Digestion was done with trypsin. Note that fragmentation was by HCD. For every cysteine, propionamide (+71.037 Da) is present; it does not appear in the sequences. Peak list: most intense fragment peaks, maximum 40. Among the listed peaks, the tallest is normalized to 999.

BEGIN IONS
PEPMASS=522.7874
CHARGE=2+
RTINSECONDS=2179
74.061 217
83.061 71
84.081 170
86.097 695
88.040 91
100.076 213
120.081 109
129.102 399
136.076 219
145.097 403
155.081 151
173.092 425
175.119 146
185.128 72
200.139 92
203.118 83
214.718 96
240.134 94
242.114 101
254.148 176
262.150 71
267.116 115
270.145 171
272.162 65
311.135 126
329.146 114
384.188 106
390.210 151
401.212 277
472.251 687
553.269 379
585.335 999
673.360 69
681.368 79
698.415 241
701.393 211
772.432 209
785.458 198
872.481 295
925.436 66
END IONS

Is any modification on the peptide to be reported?
None to report.

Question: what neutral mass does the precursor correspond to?
The m/z less the proton mass (1.00728), all multiplied by 2, is 1043.560 Da.

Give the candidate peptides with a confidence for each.
#1 ATSSLLAPRE, 99%

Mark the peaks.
[(401.212, "y3"), (472.251, "y4"), (585.335, "y5"), (698.415, "y6"), (785.458, "y7"), (872.481, "y8"), (173.092, "b2"), (384.188, "y3-NH3"), (155.081, "b2-H2O"), (242.114, "b3-H2O"), (329.146, "b4-H2O"), (145.097, "a2"), (185.128, "LA internal"), (74.061, "imm. T"), (86.097, "imm. L/I")]

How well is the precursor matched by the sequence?
Since the calculated m/z is 522.7878, the error works out to -0.8 ppm.

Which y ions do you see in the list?
y3, y4, y5, y6, y7 and y8.